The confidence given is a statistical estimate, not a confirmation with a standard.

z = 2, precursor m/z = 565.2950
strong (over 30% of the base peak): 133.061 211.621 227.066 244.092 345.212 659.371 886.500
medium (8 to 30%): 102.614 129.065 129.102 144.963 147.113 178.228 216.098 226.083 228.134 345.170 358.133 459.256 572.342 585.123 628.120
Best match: DQNLSLNPTK
Match probability: 99%
Competing matches: none close
Mods: none; Molecular formula: C47H80N14O18; Theoretical neutral mass: 1128.5775 Da; Error: -1.8 ppm; Matched intensity: 68%; Backbone bonds with an ion: 7 of 9; From protein: Stage 0 sporulation protein YaaT (yaaT, P37541); Residues: 184-193; Observed mass: 1128.575 Da; Residues whose order the peaks leave open: D1-Q2, P8-T9
Annotation: 129.10 y(1)-H2O+; 147.11 y(1)+; 216.10 a(2)+; 226.08 b(2)-H2O+; 227.07 b(2)-NH3+; 228.13 internal NL; 244.09 b(2)+; 345.21 y(3)+; 358.13 b(3)+; 459.26 y(4)+; 572.34 y(5)+; 659.37 y(6)+; 886.50 y(8)+

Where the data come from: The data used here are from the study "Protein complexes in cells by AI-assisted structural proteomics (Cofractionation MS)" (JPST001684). The sample was taken from Bacillus subtilis subsp. subtilis str. 168. Enzymatic digestion was performed using trypsin. What were the spectra measured on? Q Exactive.